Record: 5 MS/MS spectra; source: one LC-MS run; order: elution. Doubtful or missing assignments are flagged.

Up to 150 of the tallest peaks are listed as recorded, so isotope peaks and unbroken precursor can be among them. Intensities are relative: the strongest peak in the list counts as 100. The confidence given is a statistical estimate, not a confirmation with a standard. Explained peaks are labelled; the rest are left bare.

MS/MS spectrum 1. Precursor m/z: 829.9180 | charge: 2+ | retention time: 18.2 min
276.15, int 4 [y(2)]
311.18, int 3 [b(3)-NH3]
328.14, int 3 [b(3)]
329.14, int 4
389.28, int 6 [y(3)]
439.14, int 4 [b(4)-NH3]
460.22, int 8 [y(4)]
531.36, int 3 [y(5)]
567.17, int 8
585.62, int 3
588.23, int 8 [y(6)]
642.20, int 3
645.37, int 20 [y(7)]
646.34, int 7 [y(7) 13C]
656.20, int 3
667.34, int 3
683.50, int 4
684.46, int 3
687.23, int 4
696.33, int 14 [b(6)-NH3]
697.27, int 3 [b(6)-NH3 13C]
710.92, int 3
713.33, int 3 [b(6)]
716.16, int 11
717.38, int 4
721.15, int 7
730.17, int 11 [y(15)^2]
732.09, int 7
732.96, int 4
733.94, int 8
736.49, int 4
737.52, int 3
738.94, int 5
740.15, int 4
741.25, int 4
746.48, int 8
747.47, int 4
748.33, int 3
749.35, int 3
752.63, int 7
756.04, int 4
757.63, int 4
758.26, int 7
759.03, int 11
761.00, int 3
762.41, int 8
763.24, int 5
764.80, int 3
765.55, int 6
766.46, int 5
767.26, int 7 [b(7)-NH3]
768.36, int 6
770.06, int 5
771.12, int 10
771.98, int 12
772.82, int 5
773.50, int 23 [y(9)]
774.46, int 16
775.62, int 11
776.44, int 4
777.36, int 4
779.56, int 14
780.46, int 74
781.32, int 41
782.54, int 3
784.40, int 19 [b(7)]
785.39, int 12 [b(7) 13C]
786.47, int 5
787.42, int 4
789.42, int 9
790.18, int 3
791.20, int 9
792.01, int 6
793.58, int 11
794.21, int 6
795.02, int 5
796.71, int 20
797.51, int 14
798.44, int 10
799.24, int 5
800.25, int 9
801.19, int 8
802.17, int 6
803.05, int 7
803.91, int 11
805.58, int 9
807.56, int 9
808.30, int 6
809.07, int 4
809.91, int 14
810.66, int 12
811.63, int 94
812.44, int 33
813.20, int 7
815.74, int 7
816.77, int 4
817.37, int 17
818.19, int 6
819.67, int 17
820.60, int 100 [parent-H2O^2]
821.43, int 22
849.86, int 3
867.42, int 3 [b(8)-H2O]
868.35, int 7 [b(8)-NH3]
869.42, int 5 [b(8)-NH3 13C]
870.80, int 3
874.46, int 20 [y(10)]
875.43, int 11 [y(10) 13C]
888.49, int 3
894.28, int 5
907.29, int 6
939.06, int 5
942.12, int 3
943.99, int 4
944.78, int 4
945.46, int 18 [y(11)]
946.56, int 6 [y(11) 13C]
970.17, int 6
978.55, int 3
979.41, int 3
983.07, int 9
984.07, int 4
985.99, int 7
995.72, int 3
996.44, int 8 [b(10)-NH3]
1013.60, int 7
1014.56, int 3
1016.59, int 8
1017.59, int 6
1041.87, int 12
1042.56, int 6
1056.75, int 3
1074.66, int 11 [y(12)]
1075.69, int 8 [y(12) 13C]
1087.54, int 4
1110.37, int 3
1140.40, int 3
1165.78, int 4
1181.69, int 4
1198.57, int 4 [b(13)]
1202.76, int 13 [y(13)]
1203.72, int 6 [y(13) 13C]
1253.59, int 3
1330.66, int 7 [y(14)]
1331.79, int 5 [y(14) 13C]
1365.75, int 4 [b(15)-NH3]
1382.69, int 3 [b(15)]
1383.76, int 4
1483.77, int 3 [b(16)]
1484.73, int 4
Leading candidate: QAQQQEATGAGGAAITR picked at isotope +1 - very strong, 99%
Chemical formula: C66H112N24O26
Intensity explained: 30%
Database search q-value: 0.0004
Protein: 1-phosphatidylinositol 4-kinase (CHLRE_05g245550v5, A0A2K3DS70)

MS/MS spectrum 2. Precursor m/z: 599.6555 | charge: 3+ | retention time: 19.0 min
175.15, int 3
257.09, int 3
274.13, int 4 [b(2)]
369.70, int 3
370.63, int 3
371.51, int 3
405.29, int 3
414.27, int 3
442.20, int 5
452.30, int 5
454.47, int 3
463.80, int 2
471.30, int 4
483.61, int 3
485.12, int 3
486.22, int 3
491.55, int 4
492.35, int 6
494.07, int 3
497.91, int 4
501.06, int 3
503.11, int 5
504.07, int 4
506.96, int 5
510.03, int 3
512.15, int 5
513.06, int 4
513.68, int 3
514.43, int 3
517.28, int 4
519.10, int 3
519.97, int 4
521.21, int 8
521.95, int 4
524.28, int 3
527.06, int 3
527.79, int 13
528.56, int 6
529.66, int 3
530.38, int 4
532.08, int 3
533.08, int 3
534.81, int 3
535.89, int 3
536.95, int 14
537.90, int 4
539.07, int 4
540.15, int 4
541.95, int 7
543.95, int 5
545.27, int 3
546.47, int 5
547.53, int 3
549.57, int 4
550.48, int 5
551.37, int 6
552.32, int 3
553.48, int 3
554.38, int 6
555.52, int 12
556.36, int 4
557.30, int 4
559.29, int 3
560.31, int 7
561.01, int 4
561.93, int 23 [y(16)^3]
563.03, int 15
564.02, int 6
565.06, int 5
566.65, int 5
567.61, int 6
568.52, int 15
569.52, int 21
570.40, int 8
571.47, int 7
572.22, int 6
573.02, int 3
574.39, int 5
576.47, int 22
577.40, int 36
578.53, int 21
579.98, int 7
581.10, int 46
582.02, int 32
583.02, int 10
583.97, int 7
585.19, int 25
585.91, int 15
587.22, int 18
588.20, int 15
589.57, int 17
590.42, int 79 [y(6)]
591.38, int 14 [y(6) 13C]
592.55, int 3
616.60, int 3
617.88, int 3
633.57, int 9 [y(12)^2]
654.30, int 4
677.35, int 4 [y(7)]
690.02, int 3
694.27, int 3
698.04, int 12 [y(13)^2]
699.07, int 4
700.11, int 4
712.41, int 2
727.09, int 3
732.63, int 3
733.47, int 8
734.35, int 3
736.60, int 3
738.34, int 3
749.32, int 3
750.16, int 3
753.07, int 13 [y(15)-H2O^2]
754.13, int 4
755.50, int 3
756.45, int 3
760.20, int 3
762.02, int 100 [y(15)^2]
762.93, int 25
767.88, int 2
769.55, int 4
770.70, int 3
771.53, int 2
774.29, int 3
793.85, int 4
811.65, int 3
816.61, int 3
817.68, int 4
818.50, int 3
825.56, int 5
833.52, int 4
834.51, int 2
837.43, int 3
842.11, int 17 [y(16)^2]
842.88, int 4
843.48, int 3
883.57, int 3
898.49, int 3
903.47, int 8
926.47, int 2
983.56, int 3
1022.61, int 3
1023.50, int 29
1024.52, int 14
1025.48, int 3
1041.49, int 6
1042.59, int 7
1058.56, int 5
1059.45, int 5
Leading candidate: LC(+57.02)GAEVRPVHSGTATLK picked at isotope +1 - very strong, 98%
Chemical formula: C76H130N24O24S
Intensity explained: 24%
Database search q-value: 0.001
Protein: Tryptophan synthase (CHLRE_03g161400v5, A8IFZ9)

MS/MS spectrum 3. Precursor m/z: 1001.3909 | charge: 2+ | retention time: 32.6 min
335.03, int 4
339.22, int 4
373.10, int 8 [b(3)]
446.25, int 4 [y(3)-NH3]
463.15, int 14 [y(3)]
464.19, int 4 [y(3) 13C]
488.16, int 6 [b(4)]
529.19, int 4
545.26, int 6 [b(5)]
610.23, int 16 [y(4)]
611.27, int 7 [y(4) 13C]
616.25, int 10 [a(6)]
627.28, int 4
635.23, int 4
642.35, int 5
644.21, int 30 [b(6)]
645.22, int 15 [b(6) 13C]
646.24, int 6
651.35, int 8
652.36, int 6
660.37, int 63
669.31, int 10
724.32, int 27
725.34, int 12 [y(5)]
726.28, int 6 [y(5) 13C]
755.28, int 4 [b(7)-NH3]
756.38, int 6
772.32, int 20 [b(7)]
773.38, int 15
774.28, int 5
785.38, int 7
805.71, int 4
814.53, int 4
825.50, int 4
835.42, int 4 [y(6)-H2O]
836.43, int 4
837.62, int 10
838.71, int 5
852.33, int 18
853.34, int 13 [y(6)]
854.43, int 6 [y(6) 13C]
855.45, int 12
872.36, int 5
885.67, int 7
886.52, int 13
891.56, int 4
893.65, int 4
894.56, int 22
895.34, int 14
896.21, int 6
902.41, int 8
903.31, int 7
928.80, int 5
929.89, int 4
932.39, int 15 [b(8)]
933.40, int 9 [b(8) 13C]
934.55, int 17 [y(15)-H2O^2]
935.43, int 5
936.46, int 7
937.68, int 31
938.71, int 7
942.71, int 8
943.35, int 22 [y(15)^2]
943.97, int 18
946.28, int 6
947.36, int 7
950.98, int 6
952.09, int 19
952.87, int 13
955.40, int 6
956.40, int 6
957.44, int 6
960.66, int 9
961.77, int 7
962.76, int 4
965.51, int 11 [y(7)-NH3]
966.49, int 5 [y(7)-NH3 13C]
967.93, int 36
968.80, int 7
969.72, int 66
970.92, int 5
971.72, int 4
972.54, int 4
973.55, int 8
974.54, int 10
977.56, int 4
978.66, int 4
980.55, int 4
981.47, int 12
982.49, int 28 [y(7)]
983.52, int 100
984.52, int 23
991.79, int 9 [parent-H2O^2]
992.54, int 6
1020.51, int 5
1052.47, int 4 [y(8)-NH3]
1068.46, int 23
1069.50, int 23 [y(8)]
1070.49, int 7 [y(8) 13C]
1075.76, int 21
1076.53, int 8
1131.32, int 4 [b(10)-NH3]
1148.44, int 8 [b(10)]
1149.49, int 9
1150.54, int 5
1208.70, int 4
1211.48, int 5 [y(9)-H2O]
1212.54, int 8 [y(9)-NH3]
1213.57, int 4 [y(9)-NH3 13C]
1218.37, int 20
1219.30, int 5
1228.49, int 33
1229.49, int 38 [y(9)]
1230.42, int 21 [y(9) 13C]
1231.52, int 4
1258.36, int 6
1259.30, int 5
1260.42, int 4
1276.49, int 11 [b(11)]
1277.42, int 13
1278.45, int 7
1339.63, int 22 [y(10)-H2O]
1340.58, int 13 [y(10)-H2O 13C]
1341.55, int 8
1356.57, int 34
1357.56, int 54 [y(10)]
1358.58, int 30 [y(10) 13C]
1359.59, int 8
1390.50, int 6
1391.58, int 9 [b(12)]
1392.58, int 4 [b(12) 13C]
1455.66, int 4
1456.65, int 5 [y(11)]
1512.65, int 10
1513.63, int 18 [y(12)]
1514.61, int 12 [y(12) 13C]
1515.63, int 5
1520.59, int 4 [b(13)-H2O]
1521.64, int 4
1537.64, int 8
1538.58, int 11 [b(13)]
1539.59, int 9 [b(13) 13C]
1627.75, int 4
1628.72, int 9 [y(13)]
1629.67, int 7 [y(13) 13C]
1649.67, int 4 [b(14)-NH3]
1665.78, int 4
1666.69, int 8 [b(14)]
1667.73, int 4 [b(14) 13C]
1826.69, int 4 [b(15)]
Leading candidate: DPC(+57.02)DGVQC(+57.02)SEQN(+0.98)FQC(+57.02)R picked at isotope +1 - weak, 50%; alternatively DPC(+57.02)DGVQC(+57.02)SEQNFQC(+57.02)R picked at isotope +2 - very weak, 25%; alternatively DPC(+57.02)DGVQC(+57.02)SEQ(+0.98)NFQC(+57.02)R picked at isotope +1 - very weak, 10%
Protein: EGF-like domain-containing protein (CHLRE_12g489300v5, A0A2K3D287)

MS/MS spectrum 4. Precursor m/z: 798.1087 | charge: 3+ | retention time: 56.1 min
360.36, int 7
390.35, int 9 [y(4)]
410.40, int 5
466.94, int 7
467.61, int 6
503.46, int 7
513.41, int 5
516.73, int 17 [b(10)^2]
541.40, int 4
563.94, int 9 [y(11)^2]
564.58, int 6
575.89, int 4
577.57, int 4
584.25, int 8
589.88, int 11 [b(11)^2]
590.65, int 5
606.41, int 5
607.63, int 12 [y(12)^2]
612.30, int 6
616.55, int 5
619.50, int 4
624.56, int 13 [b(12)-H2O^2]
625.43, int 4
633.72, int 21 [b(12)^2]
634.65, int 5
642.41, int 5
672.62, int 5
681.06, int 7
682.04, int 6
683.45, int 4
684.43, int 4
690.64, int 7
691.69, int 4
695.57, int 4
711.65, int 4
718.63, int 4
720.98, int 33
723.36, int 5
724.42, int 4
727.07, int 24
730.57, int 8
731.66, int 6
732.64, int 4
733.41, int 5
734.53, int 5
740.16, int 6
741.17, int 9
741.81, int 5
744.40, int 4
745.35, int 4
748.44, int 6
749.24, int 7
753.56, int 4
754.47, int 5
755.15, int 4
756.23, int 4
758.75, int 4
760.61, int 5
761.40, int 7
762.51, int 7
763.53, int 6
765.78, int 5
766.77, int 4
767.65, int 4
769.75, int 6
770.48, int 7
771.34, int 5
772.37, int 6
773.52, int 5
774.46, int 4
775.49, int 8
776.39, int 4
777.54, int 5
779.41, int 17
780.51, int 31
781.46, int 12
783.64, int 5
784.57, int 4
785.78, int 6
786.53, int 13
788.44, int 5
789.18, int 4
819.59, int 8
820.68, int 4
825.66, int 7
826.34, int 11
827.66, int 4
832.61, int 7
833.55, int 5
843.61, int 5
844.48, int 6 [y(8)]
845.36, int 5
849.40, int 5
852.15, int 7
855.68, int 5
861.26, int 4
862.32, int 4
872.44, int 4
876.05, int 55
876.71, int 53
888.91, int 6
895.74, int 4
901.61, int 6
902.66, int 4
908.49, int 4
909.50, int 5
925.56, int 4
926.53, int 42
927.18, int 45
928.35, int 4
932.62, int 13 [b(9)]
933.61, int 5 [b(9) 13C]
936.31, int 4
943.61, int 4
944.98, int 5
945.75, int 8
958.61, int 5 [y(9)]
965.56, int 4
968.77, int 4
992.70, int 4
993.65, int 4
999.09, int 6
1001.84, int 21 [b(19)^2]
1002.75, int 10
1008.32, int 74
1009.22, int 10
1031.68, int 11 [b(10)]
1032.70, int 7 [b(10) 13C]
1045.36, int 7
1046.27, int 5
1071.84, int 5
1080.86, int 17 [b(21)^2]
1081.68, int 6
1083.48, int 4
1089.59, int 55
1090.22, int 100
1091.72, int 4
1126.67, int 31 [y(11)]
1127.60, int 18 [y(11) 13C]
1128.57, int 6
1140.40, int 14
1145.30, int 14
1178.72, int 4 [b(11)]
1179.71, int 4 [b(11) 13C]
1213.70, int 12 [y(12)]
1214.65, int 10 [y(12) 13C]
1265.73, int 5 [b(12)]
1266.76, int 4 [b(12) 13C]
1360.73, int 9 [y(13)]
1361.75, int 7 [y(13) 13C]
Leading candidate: LHSAPVDVLVFSPANDLLLSAGR picked at isotope +1 - very strong, 99%
Chemical formula: C108H175N29O32
Intensity explained: 20%
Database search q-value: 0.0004

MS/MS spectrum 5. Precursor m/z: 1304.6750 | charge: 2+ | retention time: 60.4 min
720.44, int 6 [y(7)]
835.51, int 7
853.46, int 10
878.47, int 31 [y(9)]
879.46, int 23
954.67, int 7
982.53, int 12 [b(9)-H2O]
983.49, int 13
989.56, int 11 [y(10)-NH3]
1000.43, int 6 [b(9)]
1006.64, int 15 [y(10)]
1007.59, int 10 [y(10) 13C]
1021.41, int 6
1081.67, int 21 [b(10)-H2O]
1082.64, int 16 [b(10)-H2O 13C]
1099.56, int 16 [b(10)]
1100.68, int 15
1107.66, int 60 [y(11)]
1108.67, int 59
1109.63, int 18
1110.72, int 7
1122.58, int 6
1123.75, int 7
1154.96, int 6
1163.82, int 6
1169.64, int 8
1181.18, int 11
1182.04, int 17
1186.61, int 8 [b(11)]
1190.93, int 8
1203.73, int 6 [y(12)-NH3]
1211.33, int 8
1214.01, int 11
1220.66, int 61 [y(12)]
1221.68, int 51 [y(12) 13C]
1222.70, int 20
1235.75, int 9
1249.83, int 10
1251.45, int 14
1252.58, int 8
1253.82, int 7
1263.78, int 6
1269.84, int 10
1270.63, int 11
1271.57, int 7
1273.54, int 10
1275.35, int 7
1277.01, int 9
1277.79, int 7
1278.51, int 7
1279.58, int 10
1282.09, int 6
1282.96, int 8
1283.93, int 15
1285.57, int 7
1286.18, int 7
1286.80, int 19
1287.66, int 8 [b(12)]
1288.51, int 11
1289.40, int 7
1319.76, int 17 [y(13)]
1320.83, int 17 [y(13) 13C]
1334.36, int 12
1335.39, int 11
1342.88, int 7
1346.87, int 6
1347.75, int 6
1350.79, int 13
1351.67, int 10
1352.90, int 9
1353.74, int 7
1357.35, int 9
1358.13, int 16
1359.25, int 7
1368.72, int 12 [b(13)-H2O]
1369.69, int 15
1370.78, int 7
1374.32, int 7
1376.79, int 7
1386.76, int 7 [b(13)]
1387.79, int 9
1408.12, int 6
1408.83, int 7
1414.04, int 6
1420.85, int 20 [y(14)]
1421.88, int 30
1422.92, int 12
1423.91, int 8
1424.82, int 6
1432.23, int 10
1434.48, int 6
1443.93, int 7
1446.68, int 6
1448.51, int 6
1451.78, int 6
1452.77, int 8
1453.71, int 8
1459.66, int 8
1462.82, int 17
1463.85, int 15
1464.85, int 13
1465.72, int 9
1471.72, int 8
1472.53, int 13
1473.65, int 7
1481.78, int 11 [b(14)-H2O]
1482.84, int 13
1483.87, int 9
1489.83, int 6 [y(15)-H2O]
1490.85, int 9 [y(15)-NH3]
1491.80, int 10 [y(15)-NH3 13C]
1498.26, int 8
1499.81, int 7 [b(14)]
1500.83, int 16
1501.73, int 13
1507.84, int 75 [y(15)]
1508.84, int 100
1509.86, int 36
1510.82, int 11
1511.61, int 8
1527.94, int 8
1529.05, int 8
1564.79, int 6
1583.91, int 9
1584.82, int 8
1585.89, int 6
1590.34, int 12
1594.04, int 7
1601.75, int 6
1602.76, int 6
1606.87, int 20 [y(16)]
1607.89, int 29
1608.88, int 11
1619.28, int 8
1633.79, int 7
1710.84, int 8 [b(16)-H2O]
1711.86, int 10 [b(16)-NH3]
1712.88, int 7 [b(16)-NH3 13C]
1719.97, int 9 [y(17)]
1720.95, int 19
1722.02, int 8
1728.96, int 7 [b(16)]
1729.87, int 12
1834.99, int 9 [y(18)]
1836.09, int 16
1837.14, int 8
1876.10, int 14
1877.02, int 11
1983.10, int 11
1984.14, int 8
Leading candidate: FVGTGYFDLVSTVITQGTSSTNALK picked at isotope +2 - strong, 85%
Chemical formula: C117H184N28O39
Intensity explained: 31%
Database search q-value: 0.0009

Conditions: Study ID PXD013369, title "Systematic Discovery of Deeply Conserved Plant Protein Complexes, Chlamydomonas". Material from Chlamydomonas reinhardtii was analysed. Native lysis (liquid N2 grinding, freeze-thaw, NP40 buffer, sonication) or CelLytic PN nuclear extraction; SEC (BioSep-SEC-s4000) or mixed-bed ion exchange (PolyWAX-PolyWAX-PolyCAT); trypsin digestion (SP3 or in solution); C18 desalting; 75 min topspeed CID LC-MS/MS on Orbitrap Fusion or Fusion Lumos. Recorded for this sample: run type: fraction series; material: whole cells; fraction: 50. The sample was digested using trypsin. MS/MS fragmentation: CID. Fragment m/z values are accurate only to about 0.5.